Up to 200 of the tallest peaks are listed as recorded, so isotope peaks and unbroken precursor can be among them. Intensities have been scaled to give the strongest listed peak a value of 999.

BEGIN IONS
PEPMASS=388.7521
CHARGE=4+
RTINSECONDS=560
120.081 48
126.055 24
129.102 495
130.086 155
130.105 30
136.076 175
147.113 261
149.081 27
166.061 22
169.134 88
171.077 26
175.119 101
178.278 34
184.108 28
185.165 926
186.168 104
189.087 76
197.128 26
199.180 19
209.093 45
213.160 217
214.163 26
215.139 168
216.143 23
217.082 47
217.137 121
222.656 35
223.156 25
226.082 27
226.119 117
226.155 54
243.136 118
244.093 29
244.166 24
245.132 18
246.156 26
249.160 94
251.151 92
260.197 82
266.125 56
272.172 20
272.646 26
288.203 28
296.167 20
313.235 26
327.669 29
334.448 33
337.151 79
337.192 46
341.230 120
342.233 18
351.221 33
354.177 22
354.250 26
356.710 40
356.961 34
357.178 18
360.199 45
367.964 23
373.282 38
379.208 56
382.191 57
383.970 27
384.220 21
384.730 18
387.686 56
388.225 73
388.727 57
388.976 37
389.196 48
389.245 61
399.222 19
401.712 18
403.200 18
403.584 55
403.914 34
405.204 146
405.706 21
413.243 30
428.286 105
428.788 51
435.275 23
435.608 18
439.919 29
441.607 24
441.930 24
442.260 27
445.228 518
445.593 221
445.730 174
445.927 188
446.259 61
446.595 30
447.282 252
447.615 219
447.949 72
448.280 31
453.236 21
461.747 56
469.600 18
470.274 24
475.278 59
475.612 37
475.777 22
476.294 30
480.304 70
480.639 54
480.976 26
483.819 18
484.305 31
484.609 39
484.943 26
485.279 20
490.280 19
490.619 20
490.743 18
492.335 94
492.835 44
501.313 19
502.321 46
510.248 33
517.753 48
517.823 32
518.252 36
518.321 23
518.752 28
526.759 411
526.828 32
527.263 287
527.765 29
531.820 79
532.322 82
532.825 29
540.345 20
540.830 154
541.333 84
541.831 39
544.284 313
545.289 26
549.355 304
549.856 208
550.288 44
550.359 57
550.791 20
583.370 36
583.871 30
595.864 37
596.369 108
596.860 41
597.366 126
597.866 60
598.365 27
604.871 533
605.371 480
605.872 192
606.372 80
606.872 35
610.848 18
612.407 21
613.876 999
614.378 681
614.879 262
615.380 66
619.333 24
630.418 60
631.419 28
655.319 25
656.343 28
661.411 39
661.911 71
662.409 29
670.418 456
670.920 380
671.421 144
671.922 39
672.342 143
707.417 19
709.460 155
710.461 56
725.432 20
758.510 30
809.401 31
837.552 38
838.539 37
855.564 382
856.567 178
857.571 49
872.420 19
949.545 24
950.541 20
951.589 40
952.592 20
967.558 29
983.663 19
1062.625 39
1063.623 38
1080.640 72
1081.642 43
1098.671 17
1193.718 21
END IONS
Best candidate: IVIENKPKKELIK - 0.99
Modified residues: none | Cleavages seen: 12 of 12 | Protein match: DNA topoisomerase 2-alpha (Top2a, Q01320) | Position in protein: 1062-1074 | Observed mass: 1550.979 Da | Order not fixed by the main ion series: none
Identified fragments: 129.102 -> y1-H2O, 130.086 -> y1-NH3, 130.105 -> y1-H2O M+1, 147.113 -> y1, 185.165 -> a2, 186.168 -> a2 M+1, 213.160 -> b2, 214.163 -> b2 M+1, 226.082 -> int. EN-H2O, 226.155 -> int. KP, 244.093 -> int. EN, 260.197 -> y2, 354.250 -> int. KPK, 357.178 -> int. IEN, 373.282 -> y3, 428.286 -> y7 2+, 428.788 -> y7 2+ M+1, 447.282 -> y11 3+, 447.615 -> y11 3+ M+1, 447.949 -> y11 3+ M+2, 448.280 -> y11 3+ M+3, 480.304 -> y12 3+, 480.639 -> y12 3+ M+1, 480.976 -> y12 3+ M+2, 483.819 -> y8-NH3 2+, 492.335 -> y8 2+, 492.835 -> y8 2+ M+1, 502.321 -> y4, 540.345 -> y9-H2O 2+, 549.355 -> y9 2+, 549.856 -> y9 2+ M+1, 550.359 -> y9 2+ M+2, 604.871 -> y10-H2O 2+, 605.371 -> y10-H2O 2+ M+1, 605.872 -> y10-H2O 2+ M+2, 606.372 -> y10-H2O 2+ M+3, 612.407 -> y5-H2O, 613.876 -> y10 2+, 614.378 -> y10 2+ M+1, 614.879 -> y10 2+ M+2, 615.380 -> y10 2+ M+3, 630.418 -> y5, 631.419 -> y5 M+1, 661.411 -> y11-H2O 2+, 661.911 -> y11-NH3 2+, 662.409 -> y11-NH3 2+ M+1, 670.418 -> y11 2+, 670.920 -> y11 2+ M+1, 671.421 -> y11 2+ M+2, 671.922 -> y11 2+ M+3, 709.460 -> int. PKKELI, 710.461 -> int. PKKELI M+1, 758.510 -> y6, 837.552 -> y7-H2O, 838.539 -> y7-NH3, 855.564 -> y7, 856.567 -> y7 M+1, 857.571 -> y7 M+2, 983.663 -> y8

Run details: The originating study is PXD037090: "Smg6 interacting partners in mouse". The sample was sourced from Mus musculus. Experimental condition: material: chromatoid body from testis; genotype: Smg6 germ-cell conditional knockout (Ngn3-Cre); extract: DDX4 immunoprecipitation (chromatoid body isolation). Proteolytic enzyme: trypsin. Precursors were fragmented using HCD; instrument: LTQ Orbitrap Elite.